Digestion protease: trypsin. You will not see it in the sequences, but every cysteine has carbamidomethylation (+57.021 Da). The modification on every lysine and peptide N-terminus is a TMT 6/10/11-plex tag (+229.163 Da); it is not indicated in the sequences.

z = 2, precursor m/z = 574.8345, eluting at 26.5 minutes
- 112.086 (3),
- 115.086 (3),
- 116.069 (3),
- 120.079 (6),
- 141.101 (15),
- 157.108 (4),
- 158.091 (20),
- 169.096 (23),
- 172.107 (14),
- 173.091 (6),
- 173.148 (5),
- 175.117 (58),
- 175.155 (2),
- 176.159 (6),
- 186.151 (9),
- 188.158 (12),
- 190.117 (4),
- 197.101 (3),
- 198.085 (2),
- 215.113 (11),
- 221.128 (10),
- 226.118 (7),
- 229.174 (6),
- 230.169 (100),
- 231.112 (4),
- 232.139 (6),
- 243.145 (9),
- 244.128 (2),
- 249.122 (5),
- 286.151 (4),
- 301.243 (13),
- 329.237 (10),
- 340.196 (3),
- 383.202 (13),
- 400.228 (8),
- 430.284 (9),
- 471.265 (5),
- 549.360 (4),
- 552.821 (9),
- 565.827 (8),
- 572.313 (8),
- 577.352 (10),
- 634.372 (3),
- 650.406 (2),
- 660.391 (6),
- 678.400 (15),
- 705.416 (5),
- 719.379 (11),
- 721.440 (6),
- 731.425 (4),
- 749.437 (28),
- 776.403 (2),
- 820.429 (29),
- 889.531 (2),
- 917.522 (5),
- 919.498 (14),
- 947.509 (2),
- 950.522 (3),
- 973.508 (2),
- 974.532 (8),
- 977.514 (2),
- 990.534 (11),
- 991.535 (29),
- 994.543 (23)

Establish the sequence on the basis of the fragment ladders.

The precursor ion (m/z 574.8345, charge 2+) has a neutral mass of 1147.654 Da.

y ladder, read from the C-terminal end, beginning with water plus a proton (19.018):
y1 175.117: +156.099 = R
y2 232.139: +57.022 = G
y4 400.228: +168.089 = a gap that may be A + P (this step gives no order)
y5 471.265: +71.037 = A
y6 572.313: +101.048 = T
y7 719.379: +147.066 = F
y8 820.429: +101.050 = T
Going from the last y ion to the whole peptide (MH+): 328.23 = V with the terminal +229.16

We read the b series from the N-terminus, starting from a proton (1.007):
b1 329.237: +328.230 = V with the terminal +229.16
b2 430.284: +101.047 = T
b3 577.352: +147.068 = F
b4 678.400: +101.048 = T
b5 749.437: +71.037 = A
b7 917.522: +168.085 = a gap that may be A + P (this step gives no order)
Step from the last b ion to MH+ less water: 213.13 = a gap that may be G + R, or N + V (this step gives no order)

What the steps support is VTFTA[168.085 Da]GR; they leave the rest open.

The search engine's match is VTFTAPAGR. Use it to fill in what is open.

The gap of 168.085 is PA, calculated 168.090.
The peptide's calculated mass is 1147.655 Da.

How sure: very strong
Annotation:
- 175.117: y(1)
- 232.139: y(2)
- 400.228: y(4)
- 471.265: y(5)
- 572.313: y(6)
- 719.379: y(7)
- 820.429: y(8)
- 329.237: b(1)
- 430.284: b(2)
- 577.352: b(3)
- 678.400: b(4)
- 749.437: b(5)
- 917.522: b(7)
- 157.108: y(1)-H2O
- 158.091: y(1)-NH3
- 215.113: y(2)-NH3
- 286.151: y(3)-NH3
- 383.202: y(4)-NH3
- 660.391: b(4)-H2O
- 731.425: b(5)-H2O
- 301.243: a(1)
- 549.360: a(3)
- 650.406: a(4)
- 721.440: a(5)
- 889.531: a(7)
- 565.827: p-H2O 2+
- 141.101: internal-AP-CO
- 169.096: internal-AP
- 173.091: internal-TA
- 221.128: internal-TF-CO
- 226.118: internal-PAG
- 231.112: internal-TF-H2O
- 249.122: internal-TF
- 112.086: imm. R-NH3
- 120.079: imm. F
- 230.169: tag ion